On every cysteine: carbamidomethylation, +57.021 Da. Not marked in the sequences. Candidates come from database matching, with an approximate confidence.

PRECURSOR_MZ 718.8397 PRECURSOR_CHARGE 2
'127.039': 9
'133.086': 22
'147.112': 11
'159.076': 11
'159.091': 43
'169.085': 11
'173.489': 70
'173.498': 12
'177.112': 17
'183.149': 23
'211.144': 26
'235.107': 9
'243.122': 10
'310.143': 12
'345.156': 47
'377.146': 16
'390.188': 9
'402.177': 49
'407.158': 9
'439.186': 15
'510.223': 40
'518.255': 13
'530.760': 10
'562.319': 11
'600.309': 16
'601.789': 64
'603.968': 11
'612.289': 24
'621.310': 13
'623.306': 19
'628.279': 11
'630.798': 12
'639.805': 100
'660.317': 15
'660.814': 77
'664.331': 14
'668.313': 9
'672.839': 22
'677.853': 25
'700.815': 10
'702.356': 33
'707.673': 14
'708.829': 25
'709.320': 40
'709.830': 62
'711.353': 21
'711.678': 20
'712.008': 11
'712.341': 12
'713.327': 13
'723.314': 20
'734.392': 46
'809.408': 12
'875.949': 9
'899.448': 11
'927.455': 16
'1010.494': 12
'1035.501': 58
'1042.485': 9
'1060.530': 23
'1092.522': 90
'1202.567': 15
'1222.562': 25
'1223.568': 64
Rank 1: TGWGPESVIAEM(diox)K, probable
Modified residues: dioxidation on M12
Molecular formula: C62H97N15O22S
Calculated mass: 1435.6653 Da
Precursor error: -0.3 ppm
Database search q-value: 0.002
Order not fixed by the main ion series: P5-E6, S7-V8
Fragment annotation:
y1 147.112
y2 310.143
y3 439.186
y4 510.223
y5 623.306
y7 809.408
y9 1035.501
y9²⁺ 518.255
y10 1092.522
y11²⁺ 639.805
y12²⁺ 668.313
b2 159.076
b3 345.156
b4 402.177
b9 927.455
y11-H2O²⁺ 630.798
precursor-H2O²⁺ 709.830
imm(W) 159.091

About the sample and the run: The protease used was trypsin. Fragmentation by HCD; spectra measured on Orbitrap Fusion.